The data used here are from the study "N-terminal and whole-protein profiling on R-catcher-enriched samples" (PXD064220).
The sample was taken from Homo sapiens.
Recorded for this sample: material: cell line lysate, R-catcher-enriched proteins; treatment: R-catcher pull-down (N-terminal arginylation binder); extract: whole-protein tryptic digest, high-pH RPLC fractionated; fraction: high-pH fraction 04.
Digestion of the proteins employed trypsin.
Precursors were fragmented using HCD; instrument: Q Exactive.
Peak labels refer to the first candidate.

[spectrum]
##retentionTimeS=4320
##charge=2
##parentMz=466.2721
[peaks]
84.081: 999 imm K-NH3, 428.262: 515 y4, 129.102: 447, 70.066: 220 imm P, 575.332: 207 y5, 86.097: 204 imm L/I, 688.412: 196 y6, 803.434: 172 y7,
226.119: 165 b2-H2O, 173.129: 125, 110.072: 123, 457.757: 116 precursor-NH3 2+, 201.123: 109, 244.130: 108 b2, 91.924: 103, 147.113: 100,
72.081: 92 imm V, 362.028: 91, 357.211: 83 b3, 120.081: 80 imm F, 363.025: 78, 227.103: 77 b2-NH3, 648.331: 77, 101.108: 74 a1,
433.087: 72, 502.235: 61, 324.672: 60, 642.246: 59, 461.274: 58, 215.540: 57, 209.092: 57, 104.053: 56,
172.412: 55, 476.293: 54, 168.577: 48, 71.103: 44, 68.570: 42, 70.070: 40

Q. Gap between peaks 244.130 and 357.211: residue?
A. Delta = 113.081; match: leucine or isoleucine (L/I) (residue mass 113.084).

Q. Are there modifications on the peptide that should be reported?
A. No reportable modification.

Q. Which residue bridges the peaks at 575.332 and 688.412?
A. The interval measures 113.080 and matches leucine or isoleucine (L/I), residue mass 113.084.

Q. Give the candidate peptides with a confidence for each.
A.
- KDLFPVGR	highly likely

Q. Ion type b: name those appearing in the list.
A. b2 and b3.

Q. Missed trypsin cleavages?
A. The count is 1, after K1.